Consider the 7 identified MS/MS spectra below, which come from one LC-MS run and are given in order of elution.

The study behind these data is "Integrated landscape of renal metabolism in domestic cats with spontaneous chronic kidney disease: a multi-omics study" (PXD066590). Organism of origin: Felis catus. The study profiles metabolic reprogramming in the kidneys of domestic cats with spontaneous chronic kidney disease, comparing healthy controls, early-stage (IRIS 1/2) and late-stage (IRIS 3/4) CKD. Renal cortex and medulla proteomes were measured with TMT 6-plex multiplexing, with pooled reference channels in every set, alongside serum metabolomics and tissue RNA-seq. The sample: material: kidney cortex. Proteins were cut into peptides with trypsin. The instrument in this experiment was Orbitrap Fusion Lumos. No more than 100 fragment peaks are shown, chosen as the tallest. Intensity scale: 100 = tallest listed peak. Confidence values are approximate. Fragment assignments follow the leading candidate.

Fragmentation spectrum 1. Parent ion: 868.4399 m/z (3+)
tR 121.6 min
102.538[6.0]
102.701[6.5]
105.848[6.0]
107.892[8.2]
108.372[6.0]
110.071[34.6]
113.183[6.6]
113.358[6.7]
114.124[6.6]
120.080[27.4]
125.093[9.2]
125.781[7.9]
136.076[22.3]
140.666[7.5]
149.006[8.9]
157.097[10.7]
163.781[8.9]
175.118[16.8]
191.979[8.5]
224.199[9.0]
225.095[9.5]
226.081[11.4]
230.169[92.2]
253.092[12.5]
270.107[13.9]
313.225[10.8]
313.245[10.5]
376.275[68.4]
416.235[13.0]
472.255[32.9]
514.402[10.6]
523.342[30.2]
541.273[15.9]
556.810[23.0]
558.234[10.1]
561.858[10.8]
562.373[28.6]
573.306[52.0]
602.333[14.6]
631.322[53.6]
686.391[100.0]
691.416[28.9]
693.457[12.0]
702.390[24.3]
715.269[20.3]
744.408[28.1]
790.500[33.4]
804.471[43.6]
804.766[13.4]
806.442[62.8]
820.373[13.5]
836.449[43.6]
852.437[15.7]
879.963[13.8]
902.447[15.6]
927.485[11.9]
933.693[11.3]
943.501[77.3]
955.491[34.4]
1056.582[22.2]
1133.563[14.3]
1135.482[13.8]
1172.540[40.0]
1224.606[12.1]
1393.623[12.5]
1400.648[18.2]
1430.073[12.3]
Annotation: 376.275 is y1; 562.373 is y3; 691.416 is y4; 806.442 is y5; 943.501 is y6; 472.255 is y6²⁺; 1056.582 is y7; 602.333 is y8²⁺; 573.306 is b3; 686.391 is b4; 955.491 is b7; 1172.540 is b9; 1400.648 is b11; 157.097 is internal-GV; 253.092 is internal-HD; 270.107 is internal-PGD; 110.071 is H immonium; 120.080 is F immonium; 230.169 is intact tag
Top candidate: (tmt)-VEDLPGDC(cam)GVEFIHDESVK(tmt)
Est. probability: 99%
Intensity explained: 52%

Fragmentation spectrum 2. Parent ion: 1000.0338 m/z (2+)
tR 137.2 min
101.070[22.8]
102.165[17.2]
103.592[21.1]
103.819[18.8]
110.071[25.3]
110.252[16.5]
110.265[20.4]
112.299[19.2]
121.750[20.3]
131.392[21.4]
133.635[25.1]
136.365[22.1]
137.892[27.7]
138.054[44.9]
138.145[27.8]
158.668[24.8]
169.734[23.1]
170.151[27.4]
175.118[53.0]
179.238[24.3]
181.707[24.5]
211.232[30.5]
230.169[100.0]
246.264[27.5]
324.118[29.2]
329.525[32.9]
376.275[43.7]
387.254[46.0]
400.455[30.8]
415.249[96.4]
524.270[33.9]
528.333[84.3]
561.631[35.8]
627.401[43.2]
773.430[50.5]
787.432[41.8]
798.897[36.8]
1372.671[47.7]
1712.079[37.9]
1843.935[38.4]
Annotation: 175.118 is y1; 773.430 is y6; 1372.671 is y12; 415.249 is b2; 528.333 is b3; 627.401 is b4; 787.432 is b5; 387.254 is a2; 101.070 is Q immonium; 230.169 is intact tag
Top candidate: (tmt)-GQLVC(cam)GPVGEGLLWER
Est. probability: 90%
Intensity explained: 41%

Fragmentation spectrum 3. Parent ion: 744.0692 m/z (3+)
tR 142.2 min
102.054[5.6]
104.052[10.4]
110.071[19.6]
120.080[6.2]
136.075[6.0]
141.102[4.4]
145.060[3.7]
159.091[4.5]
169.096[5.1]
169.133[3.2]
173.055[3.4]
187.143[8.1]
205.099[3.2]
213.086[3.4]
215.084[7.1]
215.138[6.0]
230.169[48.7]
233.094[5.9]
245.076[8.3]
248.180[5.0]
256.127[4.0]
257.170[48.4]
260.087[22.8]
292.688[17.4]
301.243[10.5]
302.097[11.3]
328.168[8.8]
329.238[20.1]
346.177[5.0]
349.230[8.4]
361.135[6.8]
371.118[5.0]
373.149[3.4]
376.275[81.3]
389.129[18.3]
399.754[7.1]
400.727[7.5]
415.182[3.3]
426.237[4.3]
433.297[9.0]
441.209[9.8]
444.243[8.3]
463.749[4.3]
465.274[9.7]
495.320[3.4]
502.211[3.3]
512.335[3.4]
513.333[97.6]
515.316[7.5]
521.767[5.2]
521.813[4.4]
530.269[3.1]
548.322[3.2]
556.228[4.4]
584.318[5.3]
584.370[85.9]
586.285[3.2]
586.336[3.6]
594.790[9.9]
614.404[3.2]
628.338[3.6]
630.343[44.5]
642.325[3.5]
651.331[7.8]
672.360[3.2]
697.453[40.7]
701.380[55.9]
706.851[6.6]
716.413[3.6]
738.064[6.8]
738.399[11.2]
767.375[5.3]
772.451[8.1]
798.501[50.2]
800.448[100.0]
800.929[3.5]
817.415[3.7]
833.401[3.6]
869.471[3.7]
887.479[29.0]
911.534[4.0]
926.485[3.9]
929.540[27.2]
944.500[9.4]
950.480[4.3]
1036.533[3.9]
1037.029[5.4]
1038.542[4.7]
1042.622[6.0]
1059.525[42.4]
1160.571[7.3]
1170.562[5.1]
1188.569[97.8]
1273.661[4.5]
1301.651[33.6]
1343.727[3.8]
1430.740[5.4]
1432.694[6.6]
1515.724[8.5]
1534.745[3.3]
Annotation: 376.275 is y1; 513.333 is y2; 257.170 is y2²⁺; 584.370 is y3; 292.688 is y3²⁺; 697.453 is y4; 349.230 is y4²⁺; 798.501 is y5; 399.754 is y5²⁺; 929.540 is y6; 465.274 is y6²⁺; 1042.622 is y7; 521.813 is y7²⁺; 586.336 is y8²⁺; 672.360 is y10²⁺; 1430.740 is y11; 800.929 is y13²⁺; 329.238 is b1; 515.316 is b2; 630.343 is b3; 701.380 is b4; 800.448 is b5; 887.479 is b6; 944.500 is b7; 1059.525 is b8; 1188.569 is b9; 1301.651 is b10; 1432.694 is b11; 495.320 is y2-H2O; 911.534 is y6-H2O; 869.471 is b6-H2O; 926.485 is b7-H2O; 1170.562 is b9-H2O; 1515.724 is b12-H2O; 301.243 is a1; 772.451 is a5; 1160.571 is a9; 1273.661 is a10; 738.064 is precursor-H2O³⁺; 145.060 is internal-SG; 173.055 is internal-GD; 187.143 is internal-TL-CO; 205.099 is internal-MT-CO; 215.084 is internal-MT-H2O; 215.138 is internal-TL; 233.094 is internal-MT; 245.076 is internal-DE; 260.087 is internal-SGD; 302.097 is internal-GDE; 328.168 is internal-LMT-H2O; 346.177 is internal-LMT; 373.149 is internal-WDA; 389.129 is internal-SGDE; 415.182 is internal-GDEL; 102.054 is E immonium; 104.052 is M immonium; 110.071 is H immonium; 159.091 is W immonium; 230.169 is intact tag; 738.399 is precursor-H2O³⁺ M+1
Top candidate: (tmt)-VWDAVSGDELMTLAHK(tmt)
Est. probability: 99%
Intensity explained: 86%

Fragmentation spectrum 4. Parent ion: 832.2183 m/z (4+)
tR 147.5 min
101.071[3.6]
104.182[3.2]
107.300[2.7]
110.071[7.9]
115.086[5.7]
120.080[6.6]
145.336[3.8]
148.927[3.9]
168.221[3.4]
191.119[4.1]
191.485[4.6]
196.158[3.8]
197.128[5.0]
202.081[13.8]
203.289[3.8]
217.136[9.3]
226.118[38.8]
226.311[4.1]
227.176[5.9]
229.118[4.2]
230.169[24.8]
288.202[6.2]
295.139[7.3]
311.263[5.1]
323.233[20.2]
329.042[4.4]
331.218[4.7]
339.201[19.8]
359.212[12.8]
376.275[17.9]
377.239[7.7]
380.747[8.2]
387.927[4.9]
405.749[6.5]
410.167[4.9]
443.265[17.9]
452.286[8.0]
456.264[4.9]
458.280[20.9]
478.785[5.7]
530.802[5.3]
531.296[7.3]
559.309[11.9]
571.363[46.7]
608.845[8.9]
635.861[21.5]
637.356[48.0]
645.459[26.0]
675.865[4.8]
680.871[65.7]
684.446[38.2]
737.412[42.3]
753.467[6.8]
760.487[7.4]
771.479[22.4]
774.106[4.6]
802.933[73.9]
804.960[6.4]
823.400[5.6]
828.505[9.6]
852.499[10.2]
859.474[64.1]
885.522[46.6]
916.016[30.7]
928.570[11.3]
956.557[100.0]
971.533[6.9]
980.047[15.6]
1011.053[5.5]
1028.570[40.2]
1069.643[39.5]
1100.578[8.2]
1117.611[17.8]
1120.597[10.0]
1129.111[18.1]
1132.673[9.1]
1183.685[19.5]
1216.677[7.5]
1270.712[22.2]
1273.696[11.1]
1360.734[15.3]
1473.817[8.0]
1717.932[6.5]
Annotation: 376.275 is y1; 645.459 is y3; 323.233 is y3²⁺; 760.487 is y4; 380.747 is y4²⁺; 530.802 is y7²⁺; 1117.611 is y8; 559.309 is y8²⁺; 1216.677 is y9; 608.845 is y9²⁺; 1273.696 is y10; 637.356 is y10²⁺; 1360.734 is y11; 680.871 is y11²⁺; 1473.817 is y12; 737.412 is y12²⁺; 802.933 is y13²⁺; 1717.932 is y14; 859.474 is y14²⁺; 916.016 is y15²⁺; 980.047 is y16²⁺; 1028.570 is y17²⁺; 1129.111 is y19²⁺; 359.212 is b1; 458.280 is b2; 571.363 is b3; 684.446 is b4; 771.479 is b5; 828.505 is b6; 885.522 is b7; 956.557 is b8; 1069.643 is b9; 1183.685 is b10; 1270.712 is b11; 1100.578 is y8-NH3; 971.533 is y16-NH3²⁺; 1120.597 is y19-NH3²⁺; 753.467 is b5-H2O; 331.218 is a1; 928.570 is a8; 202.081 is internal-NS; 226.118 is internal-PQ; 227.176 is internal-IL; 229.118 is internal-DL; 339.201 is internal-PQL; 452.286 is internal-PQLL; 101.071 is Q immonium; 230.169 is intact tag
Top candidate: (tmt)-EVILSGGAINSPQLLMLSGVGNADDLRK(tmt)
Est. probability: 99%
Intensity explained: 83%

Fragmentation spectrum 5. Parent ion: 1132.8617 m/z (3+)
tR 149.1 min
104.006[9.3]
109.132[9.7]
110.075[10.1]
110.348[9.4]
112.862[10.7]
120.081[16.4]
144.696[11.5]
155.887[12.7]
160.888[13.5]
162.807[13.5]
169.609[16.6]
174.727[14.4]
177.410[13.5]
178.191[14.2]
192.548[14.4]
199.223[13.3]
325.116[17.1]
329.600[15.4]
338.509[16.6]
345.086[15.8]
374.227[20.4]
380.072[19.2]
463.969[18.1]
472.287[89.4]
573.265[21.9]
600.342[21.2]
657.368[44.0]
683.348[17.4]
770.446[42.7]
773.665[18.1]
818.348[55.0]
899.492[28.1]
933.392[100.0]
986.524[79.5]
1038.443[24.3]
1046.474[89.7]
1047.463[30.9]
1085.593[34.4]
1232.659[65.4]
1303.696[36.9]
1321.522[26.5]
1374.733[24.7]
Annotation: 472.287 is y4; 600.342 is y5; 657.368 is y6; 770.446 is y7; 899.492 is y8; 986.524 is y9; 1085.593 is y10; 1232.659 is y11; 1303.696 is y12; 1374.733 is y13; 933.392 is b6; 1046.474 is b7; 1321.522 is b9; 120.081 is F immonium
Top candidate: (tmt)-EC(cam)GQDNIC(cam)DSNLQMQAAFVSELGQPLSR
Est. probability: 90%
Intensity explained: 59%

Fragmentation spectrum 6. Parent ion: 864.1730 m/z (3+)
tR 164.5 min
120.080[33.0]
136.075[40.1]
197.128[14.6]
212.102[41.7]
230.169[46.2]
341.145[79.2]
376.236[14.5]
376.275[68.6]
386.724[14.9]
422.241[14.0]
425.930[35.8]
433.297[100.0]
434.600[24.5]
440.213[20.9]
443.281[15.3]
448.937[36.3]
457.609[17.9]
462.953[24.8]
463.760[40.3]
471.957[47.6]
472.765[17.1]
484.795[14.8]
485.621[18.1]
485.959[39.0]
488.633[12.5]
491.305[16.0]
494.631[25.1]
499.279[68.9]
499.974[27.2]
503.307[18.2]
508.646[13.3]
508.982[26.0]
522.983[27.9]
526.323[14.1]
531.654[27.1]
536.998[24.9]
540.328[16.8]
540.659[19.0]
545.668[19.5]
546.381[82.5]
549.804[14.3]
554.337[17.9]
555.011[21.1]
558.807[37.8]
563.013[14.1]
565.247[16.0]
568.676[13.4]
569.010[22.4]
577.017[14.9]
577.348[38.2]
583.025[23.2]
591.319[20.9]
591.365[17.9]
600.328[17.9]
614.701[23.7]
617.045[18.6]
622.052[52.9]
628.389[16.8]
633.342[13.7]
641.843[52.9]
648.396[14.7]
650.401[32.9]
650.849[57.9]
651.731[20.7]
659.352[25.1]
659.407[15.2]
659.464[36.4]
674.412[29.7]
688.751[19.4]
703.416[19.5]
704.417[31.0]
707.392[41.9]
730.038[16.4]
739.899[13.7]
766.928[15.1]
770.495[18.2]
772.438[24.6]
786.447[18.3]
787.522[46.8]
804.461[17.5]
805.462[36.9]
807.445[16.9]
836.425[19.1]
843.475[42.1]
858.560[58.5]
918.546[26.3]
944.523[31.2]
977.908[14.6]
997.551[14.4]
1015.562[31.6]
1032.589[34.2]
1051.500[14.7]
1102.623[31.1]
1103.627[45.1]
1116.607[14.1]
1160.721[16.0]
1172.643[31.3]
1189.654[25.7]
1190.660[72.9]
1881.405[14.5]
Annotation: 376.275 is y1; 433.297 is y2; 546.381 is y3; 659.464 is y4; 787.522 is y5; 858.560 is y6; 659.352 is b4; 772.438 is b5; 843.475 is b6; 944.523 is b7; 1015.562 is b8; 1116.607 is b9; 770.495 is y5-NH3; 628.389 is y10-NH3²⁺; 997.551 is b8-H2O; 230.169 is intact tag
Top candidate: (tmt)-SVENLATATTTLTSLAQLLGK(tmt)
Est. probability: 99%
Intensity explained: 23%

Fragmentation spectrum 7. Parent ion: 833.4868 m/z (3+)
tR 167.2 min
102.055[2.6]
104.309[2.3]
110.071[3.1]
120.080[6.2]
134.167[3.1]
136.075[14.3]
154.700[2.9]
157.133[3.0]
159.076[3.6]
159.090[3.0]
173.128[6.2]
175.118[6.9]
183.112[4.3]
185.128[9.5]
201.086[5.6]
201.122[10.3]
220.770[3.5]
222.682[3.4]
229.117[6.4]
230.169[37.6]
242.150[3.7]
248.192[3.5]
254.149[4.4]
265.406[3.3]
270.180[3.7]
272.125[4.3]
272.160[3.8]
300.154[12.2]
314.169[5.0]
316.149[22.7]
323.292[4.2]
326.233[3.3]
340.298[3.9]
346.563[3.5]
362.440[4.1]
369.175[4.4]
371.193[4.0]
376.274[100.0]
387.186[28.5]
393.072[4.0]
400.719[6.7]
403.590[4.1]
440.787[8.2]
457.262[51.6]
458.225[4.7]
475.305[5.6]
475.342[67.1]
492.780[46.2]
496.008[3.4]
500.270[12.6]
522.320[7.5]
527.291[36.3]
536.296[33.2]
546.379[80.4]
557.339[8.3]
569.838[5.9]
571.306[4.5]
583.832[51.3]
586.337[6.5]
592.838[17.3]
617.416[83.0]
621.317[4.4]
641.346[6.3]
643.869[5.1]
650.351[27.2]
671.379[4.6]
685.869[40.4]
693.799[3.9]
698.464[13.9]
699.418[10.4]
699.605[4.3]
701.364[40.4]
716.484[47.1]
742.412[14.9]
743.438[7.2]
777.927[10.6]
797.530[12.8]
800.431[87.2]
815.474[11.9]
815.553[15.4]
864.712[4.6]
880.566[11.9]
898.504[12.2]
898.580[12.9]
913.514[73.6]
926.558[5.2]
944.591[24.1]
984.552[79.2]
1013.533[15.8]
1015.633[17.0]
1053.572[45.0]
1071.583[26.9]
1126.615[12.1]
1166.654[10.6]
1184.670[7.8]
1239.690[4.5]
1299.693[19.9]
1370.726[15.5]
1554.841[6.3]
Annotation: 376.274 is y1; 475.342 is y2; 546.379 is y3; 617.416 is y4; 716.484 is y5; 815.553 is y6; 944.591 is y7; 1015.633 is y8; 586.337 is b3; 701.364 is b4; 800.431 is b5; 913.514 is b6; 984.552 is b7; 1071.583 is b8; 1184.670 is b9; 1299.693 is b10; 1370.726 is b11; 1554.841 is b13; 1053.572 is b8-H2O; 1166.654 is b9-H2O; 157.133 is internal-LA-CO; 159.076 is internal-AS; 173.128 is internal-SI-CO; 183.112 is internal-SI-H2O; 185.128 is internal-LA; 201.086 is internal-AE; 201.122 is internal-SI; 229.117 is internal-LD; 242.150 is internal-VAA; 254.149 is internal-LAS-H2O; 270.180 is internal-VVA; 272.160 is internal-LAS; 300.154 is internal-IDA; 314.169 is internal-LAE; 316.149 is internal-SID; 371.193 is internal-DALA; 387.186 is internal-ASID; 102.055 is E immonium; 230.169 is intact tag
Top candidate: (tmt)-QLDDVLASIDALAEVVAAVK(tmt)
Est. probability: 99%
Intensity explained: 61%
Probably co-isolated: (tmt)-LLLEVTYEAILDGGINPATLR [z=3] - 175.118 is y1; 557.339 is y5; 671.379 is y6; 698.464 is b4; 797.530 is b5; 898.504 is y9; 898.580 is b6; 1013.533 is y10; 1126.615 is y11